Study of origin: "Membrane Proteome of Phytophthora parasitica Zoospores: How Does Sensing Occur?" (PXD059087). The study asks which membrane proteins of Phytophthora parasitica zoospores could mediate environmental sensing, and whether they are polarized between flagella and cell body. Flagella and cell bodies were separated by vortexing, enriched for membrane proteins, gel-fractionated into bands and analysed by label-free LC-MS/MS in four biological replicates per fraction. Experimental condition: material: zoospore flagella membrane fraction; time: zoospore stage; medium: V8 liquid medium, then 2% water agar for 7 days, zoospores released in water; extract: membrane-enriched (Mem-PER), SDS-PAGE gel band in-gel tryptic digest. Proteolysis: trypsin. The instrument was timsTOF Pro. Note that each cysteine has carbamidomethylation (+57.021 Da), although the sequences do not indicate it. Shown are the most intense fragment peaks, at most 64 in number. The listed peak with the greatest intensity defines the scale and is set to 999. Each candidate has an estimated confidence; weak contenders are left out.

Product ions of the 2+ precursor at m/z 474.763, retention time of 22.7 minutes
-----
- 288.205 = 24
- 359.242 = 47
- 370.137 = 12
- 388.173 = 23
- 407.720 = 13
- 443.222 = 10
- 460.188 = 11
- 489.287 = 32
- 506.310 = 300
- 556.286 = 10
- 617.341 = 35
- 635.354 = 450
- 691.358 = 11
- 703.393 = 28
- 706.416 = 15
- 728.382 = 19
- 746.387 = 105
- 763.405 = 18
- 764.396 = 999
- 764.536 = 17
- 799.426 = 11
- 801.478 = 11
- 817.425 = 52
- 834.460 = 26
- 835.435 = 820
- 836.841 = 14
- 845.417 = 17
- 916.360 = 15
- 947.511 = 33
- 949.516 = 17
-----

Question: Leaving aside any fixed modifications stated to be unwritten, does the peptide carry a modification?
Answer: Yes, modified as follows: deamidation on Q4.

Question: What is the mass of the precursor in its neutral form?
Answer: The m/z less the proton mass (1.00728), all multiplied by 2, is 947.511 Da.

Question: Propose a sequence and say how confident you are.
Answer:
1. LAEQ[Deamidated]FAIR 99%

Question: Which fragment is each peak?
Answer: {"764.396": "y6", "835.435": "y7", "635.354": "y5", "506.310": "y4", "746.387": "y6-H2O", "817.425": "y7-H2O", "359.242": "y3", "489.287": "y4-NH3", "288.205": "y2", "443.222": "b4"}

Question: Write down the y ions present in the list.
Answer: y2, y3, y4, y5, y6 and y7.

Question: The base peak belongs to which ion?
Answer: Ion y6 is the peak at m/z 764.396: the last 6 residues (EQFAIR), charge 1+.